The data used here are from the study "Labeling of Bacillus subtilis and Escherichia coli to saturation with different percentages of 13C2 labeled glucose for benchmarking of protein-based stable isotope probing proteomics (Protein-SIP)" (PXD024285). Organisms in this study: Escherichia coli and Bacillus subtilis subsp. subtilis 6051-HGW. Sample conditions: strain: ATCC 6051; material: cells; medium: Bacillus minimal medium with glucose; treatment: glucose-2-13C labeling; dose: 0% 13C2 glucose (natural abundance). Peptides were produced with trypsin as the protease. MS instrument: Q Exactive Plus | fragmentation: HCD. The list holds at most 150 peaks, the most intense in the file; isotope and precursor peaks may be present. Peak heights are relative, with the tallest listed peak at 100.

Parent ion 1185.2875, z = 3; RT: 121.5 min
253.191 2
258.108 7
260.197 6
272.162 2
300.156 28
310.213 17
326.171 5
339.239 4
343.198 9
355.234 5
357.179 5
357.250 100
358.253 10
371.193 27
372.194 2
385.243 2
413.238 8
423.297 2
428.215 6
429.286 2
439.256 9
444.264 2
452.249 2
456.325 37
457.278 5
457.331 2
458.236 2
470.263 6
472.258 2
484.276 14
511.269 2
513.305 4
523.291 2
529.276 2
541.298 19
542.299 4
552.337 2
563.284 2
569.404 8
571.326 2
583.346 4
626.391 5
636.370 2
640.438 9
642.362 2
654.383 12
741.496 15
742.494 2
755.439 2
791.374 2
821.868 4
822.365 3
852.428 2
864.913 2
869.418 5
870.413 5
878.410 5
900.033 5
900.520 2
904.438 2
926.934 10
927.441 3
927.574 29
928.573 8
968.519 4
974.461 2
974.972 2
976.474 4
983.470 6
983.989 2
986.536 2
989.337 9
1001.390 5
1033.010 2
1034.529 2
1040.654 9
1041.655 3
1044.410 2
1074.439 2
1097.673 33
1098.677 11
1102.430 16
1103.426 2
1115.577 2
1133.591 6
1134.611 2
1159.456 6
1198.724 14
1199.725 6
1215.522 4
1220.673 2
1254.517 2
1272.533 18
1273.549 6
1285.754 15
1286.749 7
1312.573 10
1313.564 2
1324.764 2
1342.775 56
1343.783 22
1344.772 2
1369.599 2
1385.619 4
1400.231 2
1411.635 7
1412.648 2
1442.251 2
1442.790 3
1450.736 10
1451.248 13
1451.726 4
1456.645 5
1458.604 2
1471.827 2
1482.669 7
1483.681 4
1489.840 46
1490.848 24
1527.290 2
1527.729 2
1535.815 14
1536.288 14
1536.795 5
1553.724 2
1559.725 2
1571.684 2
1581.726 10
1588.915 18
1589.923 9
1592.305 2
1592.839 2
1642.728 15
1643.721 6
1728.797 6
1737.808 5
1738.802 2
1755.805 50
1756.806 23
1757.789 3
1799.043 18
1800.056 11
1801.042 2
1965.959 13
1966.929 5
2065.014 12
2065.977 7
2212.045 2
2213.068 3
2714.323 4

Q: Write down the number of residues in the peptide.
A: Length: 33 residues.

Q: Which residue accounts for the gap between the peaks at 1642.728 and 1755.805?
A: The observed gap, 113.077, agrees with the residue mass of leucine or isoleucine (L/I), 113.084.

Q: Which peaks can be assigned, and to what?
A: 258.11 = int. ADA | 260.20 = y2 | 272.16 = a3 | 300.16 = b3 | 310.21 = int. PIV | 326.17 = int. DLP | 339.24 = y3-H2O | 343.20 = a4 | 355.23 = int. ALGI | 357.18 = int. DALG | 357.25 = y3 | 358.25 = y3 isotope | 371.19 = b4 | 372.19 = b4 isotope | 385.24 = int. LGIT | 423.30 = int. LPIV | 439.26 = int. DLPI | 456.33 = y4 | 457.28 = int. PIVF | 457.33 = y4 isotope | 472.26 = int. IWTA | 484.28 = b5 | 513.31 = a6 | 523.29 = b6-H2O | 541.30 = b6 | 542.30 = b6 isotope | 569.40 = y5 | 626.39 = a7 | 636.37 = b7-H2O | 640.44 = y6 | 654.38 = b7 | 741.50 = y7 | 742.49 = y7 isotope | 755.44 = b8 | 821.87 = b15++ | 822.37 = b15++ isotope | 878.41 = b16++ | 900.03 = y17++ | 926.93 = b17++ | 927.44 = b17++ isotope | 927.57 = y8 | 928.57 = y8 isotope | 974.46 = b18-H2O++ | 983.47 = b18++ | 1033.01 = b19++ | 1040.65 = y9 | 1041.66 = y9 isotope | 1097.67 = y10 | 1098.68 = y10 isotope | 1198.72 = y11 | 1199.73 = y11 isotope | 1220.67 = y22++ | 1285.75 = y12 | 1286.75 = y12 isotope | 1324.76 = y13-H2O | 1342.78 = y13 | 1343.78 = y13 isotope | 1400.23 = y25++ | 1450.74 = y26++ | 1451.25 = y26++ isotope | 1471.83 = y14-H2O | 1489.84 = y14 | 1490.85 = y14 isotope | 1527.29 = y28-NH3++ | 1535.82 = y28++ | 1588.92 = y15 | 1589.92 = y15 isotope | 1642.73 = b15 | 1643.72 = b15 isotope | 1737.81 = b16-H2O | 1738.80 = b16-H2O isotope | 1755.81 = b16 | 1756.81 = b16 isotope | 1799.04 = y17 | 1800.06 = y17 isotope | 1965.96 = b18 | 2065.01 = b19

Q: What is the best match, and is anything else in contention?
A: LADALGITDEDFHEDLPIVFGSTGIWTAIVPLK
Est. probability: 0.99
Could also be: none found

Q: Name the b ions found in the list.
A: b3, b4, b5, b6, b7, b8, b15, b16, b17, b18 and b19.

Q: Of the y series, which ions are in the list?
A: y2, y3, y4, y5, y6, y7, y8, y9, y10, y11, y12, y13, y14, y15, y17, y22, y25, y26 and y28.